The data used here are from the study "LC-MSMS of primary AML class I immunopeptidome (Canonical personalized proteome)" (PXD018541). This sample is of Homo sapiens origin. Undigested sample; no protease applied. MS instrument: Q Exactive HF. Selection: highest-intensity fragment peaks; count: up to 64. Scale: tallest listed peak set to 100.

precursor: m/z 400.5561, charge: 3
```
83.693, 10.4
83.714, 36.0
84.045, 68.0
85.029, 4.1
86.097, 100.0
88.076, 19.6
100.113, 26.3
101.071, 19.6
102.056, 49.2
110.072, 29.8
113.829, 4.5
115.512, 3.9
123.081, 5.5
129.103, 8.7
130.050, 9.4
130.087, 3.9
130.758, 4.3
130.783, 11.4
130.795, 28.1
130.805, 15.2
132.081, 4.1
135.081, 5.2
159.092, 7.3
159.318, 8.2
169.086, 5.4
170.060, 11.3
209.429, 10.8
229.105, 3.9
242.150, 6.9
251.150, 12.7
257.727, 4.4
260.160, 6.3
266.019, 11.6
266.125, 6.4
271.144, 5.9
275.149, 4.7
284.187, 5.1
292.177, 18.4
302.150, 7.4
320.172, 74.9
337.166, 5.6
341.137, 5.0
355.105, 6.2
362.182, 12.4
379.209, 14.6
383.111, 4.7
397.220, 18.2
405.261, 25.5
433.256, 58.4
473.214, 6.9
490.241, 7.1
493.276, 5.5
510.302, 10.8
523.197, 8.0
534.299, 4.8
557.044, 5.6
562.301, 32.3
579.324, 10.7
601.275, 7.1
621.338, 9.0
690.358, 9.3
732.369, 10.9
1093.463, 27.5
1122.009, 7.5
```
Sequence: RYLEQLHQL (confident)
Modified residues: none; Elemental formula: C54H86N16O15; Intensity explained: 59%; Bonds covered: 6 of 8; Protein match: Signal transducer and activator of transcription 3 (STAT3, P40763); Taxon: Homo sapiens; Measured neutral mass: 1198.646 Da; Residues the ladder does not order: R1-Y2, Q8-L9
Labelled peaks: 86.097 (Imm-L/I) | 320.172 (b2+) | 84.045 (Imm-E-H2O) | 433.256 (b3+) | 102.056 (Imm-E) | 562.301 (b4+) | 110.072 (Imm-H) | 405.261 (a3+) | 101.071 (Imm-Q) | 292.177 (a2+) | 397.220 (y3+) | 379.209 (y3-H2O+) | 251.150 (internal-LH) | 510.302 (y4+) | 690.358 (b5+) | 621.338 (y5-NH3+) | 242.150 (y2-H2O+) | 266.125 (internal-HQ) | 260.160 (y2+) | 337.166 (b5-NH3++) | 493.276 (y4-NH3+)